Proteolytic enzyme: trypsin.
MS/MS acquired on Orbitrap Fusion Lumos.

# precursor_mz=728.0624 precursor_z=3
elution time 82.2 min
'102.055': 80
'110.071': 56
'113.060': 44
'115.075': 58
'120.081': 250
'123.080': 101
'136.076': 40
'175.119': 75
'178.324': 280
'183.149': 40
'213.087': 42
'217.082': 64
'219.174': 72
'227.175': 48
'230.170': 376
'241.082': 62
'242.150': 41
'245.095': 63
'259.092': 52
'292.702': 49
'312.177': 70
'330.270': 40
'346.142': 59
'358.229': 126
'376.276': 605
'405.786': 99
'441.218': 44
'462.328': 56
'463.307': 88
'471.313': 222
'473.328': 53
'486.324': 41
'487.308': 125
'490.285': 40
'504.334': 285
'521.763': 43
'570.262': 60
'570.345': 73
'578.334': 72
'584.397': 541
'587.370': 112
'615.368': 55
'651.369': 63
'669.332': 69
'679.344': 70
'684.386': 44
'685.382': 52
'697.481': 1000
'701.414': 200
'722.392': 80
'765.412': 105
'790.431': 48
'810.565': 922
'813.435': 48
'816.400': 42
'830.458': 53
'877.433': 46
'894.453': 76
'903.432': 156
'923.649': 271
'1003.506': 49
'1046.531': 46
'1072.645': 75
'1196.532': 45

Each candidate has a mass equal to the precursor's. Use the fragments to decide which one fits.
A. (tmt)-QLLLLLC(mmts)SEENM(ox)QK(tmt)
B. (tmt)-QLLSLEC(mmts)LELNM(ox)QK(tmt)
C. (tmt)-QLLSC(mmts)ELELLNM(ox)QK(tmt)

Option A. How many b and y ions match? 12 for A, 7 for B and 7 for C.

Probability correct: 99%
Peak assignments:
ion	m/z
immonium E	102.055
int SE	217.082
int LL	227.175
cleaved tag	230.170
int EE-H2O	241.082
int EE	259.092
b1	358.229
y1	376.276
b2	471.313
y2-H2O	486.324
y2-NH3	487.308
y2	504.334
b3	584.397
y3-CH4SO	587.370
y3	651.369
b4	697.481
y4-CH4SO	701.414
p-NH3³⁺	722.392
y4	765.412
b5	810.565
y5-CH4SO	830.458
y5-NH3	877.433
y5	894.453
b6	923.649
y7-CH4SO	1046.531
b7	1072.645